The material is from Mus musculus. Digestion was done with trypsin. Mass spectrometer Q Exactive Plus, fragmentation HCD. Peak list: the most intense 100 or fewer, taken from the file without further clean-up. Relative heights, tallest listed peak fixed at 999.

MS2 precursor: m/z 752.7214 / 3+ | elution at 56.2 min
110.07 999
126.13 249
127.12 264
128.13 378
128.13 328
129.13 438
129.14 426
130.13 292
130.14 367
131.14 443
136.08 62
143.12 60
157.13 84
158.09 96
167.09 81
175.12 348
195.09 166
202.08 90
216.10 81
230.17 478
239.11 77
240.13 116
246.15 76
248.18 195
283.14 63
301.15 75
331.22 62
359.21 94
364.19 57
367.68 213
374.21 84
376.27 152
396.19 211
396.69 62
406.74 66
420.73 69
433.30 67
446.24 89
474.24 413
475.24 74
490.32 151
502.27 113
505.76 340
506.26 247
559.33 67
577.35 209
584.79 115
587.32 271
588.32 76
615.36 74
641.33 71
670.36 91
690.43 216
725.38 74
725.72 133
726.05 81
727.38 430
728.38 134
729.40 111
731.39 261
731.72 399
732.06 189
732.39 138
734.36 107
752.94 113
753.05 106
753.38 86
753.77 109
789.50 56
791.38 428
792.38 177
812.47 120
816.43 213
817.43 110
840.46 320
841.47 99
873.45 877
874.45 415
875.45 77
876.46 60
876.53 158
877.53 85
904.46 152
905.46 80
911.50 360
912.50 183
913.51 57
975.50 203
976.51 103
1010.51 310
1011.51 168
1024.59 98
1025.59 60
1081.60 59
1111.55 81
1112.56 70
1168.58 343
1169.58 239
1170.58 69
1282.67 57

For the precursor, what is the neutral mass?
First m/z − 1.00728, then × 3: 2255.142 Da.

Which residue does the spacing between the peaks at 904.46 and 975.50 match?
The two peaks differ by 71.04; this matches alanine (A), residue mass 71.04.

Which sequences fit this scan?
(+229.16)-EDLM(+15.99)GLAIGTHGSNIQQAR
Conf.: firm, 99%

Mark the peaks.
Imm-H 110.07 | tag reporter 126.13 | tag reporter 127.12 | tag reporter 128.13 | tag reporter 128.13 | tag reporter 129.13 | tag reporter 129.14 | tag reporter 130.13 | tag reporter 130.14 | tag reporter 131.14 | y1-NH3 158.09 | internal-HG-CO 167.09 | y1 175.12 | internal-HG 195.09 | internal-SN 202.08 | cleaved tag 230.17 | internal-TH 239.11 | y2 246.15 | a1 331.22 | b1 359.21 | y3 374.21 | a2 446.24 | b2 474.24 | b2 iso1 475.24 | y4 502.27 | y9++ 505.76 | y9++ iso1 506.26 | a3 559.33 | y11++ 584.79 | b3 587.32 | b3 iso1 588.32 | y5 615.36 | y12++ 641.33 | b4-CH4SO 670.36 | b5-CH4SO 727.38 | b5-CH4SO iso1 728.38 | y6 729.40 | precursor-CH4SO+++ 731.39 | precursor-CH4SO+++ iso1 731.72 | precursor-CH4SO+++ iso2 732.06 | precursor-CH4SO+++ iso3 732.39 | b4 734.36 | b5 791.38 | b5 iso1 792.38 | y7 816.43 | y7 iso1 817.43 | b6-CH4SO 840.46 | b6-CH4SO iso1 841.47 | y8 873.45 | y8 iso1 874.45 | y8 iso2 875.45 | y8 iso3 876.46 | b6 904.46 | b6 iso1 905.46 | b7-CH4SO 911.50 | b7-CH4SO iso1 912.50 | b7-CH4SO iso2 913.51 | b7 975.50 | b7 iso1 976.51 | y9 1010.51 | y9 iso1 1011.51 | b8-CH4SO 1024.59 | b8-CH4SO iso1 1025.59 | b9-CH4SO 1081.60 | y10 1111.55 | y10 iso1 1112.56 | y11 1168.58 | y11 iso1 1169.58 | y11 iso2 1170.58